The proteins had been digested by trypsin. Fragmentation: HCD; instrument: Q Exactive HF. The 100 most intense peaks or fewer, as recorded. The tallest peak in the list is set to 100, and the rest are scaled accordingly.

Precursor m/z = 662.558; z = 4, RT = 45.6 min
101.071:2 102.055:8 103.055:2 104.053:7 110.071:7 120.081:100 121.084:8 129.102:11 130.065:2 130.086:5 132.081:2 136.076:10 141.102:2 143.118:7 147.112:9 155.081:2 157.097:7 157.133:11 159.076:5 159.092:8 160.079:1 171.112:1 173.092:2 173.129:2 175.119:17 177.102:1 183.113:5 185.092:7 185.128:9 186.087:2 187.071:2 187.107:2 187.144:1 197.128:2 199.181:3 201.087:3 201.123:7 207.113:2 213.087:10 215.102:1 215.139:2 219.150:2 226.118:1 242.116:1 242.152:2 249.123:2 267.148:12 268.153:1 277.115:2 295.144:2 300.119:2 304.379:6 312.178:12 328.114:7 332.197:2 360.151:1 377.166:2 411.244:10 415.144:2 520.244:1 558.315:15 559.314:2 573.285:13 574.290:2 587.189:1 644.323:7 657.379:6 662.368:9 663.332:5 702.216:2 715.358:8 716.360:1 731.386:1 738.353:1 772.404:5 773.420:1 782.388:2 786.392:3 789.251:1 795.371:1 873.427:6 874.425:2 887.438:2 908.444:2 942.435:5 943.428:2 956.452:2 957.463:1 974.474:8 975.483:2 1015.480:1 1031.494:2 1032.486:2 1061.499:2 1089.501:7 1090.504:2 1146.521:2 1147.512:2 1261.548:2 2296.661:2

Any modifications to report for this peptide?
No reportable modification.

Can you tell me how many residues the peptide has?
23 residues.

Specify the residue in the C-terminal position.
Arginine, R.

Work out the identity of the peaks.
  175.119 y1 +R
  312.178 y2 +H
  411.244 y3 +V
  558.315 y4 +F
  657.379 y5 +V
  772.404 y6 +D
  887.438 y7 +D
  974.474 y8 +S
  1031.494 y9 +G
  1146.521 y10 +D
  1261.548 y11 +D
  295.144 b2 +FF
  956.452 y8-H2O
  267.148 a2
  185.092 internal PD-CO
  187.107 internal DV-CO
  187.144 internal IT-CO
  197.128 internal IT-H2O
  213.087 internal PD
  215.102 internal DV
  215.139 internal IT
  328.114 internal PDD
  520.244 internal FEDK
  102.055 Imm-E
  110.071 Imm-H
  120.081 Imm-F
  121.084 Imm-F isotope
  268.153 a2 isotope
  559.314 y4 isotope
  957.463 y8-H2O isotope
  975.483 y8 isotope

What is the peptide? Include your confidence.
1. FFEDKGFGFITPDDGSDDVFVHR (prob. 0.99)